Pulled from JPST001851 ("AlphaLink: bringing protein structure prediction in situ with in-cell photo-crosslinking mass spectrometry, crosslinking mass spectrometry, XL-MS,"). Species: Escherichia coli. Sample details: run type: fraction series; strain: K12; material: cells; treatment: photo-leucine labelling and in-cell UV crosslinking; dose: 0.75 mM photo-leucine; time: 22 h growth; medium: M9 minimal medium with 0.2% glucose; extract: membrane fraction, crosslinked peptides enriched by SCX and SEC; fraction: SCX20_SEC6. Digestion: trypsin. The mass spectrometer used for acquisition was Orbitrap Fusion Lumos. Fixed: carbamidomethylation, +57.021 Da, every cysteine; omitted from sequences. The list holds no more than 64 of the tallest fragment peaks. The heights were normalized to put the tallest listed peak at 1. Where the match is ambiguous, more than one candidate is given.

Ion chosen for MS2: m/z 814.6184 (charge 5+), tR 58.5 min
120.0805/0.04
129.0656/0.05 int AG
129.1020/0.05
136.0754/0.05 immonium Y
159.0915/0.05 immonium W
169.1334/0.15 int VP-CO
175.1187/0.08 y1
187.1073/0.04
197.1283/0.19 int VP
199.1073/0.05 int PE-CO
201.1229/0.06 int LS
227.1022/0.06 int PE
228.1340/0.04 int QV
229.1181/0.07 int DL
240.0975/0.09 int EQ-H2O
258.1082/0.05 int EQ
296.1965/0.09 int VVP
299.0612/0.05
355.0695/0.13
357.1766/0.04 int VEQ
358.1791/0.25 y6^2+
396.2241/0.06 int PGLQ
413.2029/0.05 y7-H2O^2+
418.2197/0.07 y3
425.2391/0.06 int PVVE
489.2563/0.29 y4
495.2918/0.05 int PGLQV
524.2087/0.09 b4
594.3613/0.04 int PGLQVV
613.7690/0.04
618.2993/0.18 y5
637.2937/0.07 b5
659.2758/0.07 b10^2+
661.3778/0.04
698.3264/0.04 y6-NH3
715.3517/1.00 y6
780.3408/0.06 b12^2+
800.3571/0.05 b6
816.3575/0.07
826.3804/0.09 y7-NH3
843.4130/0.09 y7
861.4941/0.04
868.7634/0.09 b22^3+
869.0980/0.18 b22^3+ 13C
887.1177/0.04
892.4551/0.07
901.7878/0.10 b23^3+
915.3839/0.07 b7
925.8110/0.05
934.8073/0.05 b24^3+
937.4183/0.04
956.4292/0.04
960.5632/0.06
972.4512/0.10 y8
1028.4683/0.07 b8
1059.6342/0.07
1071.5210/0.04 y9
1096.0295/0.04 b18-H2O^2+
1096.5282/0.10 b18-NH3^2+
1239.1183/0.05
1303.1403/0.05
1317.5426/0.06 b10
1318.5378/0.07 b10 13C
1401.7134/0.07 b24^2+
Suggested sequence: EEQHLYDLCELEALSLKHPGLQVVPVVEQPEAGWR 98%
PTMs: only the fixed ones
Calculated mass: 4068.0415 Da
Precursor error: +3.5 ppm
Share of listed intensity explained: 83%
Bonds covered: 18 of 34
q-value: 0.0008
From protein: NAD(P)H-flavin reductase (fre, P0AEN3)
Order taken from the database: E1-H4, C9-E10, L11-E12, A13-Q22, P25-V26, G33-W34